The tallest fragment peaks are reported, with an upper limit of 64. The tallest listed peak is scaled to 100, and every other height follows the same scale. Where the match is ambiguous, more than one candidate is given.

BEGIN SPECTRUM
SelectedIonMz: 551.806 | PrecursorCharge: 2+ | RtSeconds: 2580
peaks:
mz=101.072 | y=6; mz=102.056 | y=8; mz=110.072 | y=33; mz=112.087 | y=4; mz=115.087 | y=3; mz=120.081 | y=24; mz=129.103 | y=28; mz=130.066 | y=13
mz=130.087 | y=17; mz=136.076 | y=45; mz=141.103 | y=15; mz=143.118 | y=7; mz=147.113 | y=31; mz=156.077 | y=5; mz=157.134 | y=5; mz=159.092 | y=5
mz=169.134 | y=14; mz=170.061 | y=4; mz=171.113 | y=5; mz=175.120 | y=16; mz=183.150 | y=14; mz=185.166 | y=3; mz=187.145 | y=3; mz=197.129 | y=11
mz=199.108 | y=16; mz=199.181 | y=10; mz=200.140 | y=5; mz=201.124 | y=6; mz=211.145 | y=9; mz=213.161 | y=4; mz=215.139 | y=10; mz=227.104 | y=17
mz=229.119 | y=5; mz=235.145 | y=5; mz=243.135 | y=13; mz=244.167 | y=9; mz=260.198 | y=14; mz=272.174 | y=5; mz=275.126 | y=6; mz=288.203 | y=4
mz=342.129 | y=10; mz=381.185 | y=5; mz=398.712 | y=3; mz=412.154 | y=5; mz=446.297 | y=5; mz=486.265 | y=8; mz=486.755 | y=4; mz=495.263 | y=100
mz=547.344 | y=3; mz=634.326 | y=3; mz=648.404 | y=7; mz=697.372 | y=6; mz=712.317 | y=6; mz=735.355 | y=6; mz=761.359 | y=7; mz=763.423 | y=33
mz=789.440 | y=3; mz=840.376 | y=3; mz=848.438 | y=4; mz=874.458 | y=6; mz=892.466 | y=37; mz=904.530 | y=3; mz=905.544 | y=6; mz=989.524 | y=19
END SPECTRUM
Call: LPEDTTSVLK
Conf.: high
Mods: none | Matched intensity: 50% | Bonds covered: 7 of 9 | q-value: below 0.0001 | Precursor neutral mass: 1101.597 Da | Stretches of unproven order: D4-T5, S7-V8
Identified fragments: 495.263 -> y9^2+, 892.466 -> y8, 763.423 -> y7, 147.113 -> y1, 129.103 -> y1-H2O, 989.524 -> y9, 227.104 -> int. PE, 130.087 -> y1-NH3, 199.108 -> int. PE-CO, 183.150 -> a2, 260.198 -> y2, 342.129 -> int. PED, 211.145 -> b2, 102.056 -> E immonium, 874.458 -> y8-H2O, 446.297 -> y4, 213.161 -> int. VL, 547.344 -> y5, 185.166 -> int. VL-CO

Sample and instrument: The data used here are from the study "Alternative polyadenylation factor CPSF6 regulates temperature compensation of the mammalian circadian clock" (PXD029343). Sample source (organism): Homo sapiens. Recorded for this sample: strain: U-2 OS; material: cells. Proteins were proteolysed with trypsin. Run on Q Exactive HF, fragmented with HCD.